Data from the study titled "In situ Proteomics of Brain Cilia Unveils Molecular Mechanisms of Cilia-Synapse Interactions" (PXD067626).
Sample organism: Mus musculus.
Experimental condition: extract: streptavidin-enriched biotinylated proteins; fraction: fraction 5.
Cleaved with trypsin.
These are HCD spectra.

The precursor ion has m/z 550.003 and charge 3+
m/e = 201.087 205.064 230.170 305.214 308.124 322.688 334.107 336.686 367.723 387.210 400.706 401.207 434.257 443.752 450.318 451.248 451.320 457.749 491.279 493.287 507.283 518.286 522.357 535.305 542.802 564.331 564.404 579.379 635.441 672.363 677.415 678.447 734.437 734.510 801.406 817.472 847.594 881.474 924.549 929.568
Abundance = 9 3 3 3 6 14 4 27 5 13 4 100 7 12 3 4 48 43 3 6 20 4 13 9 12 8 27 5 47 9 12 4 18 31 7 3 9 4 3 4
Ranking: {"(tmtpro)-ETHEIVALK(tmtpro)": "strong"}
PTMs: a TMTpro tag on the N-terminus and a TMTpro tag on K9
Formula: C62[13C]14H128N14[15N]4O21
Calculated mass: 1646.9853 Da
Intensity explained: 70%
Cleavages seen: 8 of 8
Order not shown by the fragments: none
Annotated peaks: 401.207 -> b4++, 451.320 -> y1, 635.441 -> y3, 457.749 -> b5++, 734.510 -> y4, 564.404 -> y2, 336.686 -> b3++, 507.283 -> b6++, 542.802 -> b7++, 535.305 -> b2, 672.363 -> b3, 847.594 -> y5, 801.406 -> b4, 434.257 -> b1, 305.214 -> tag ion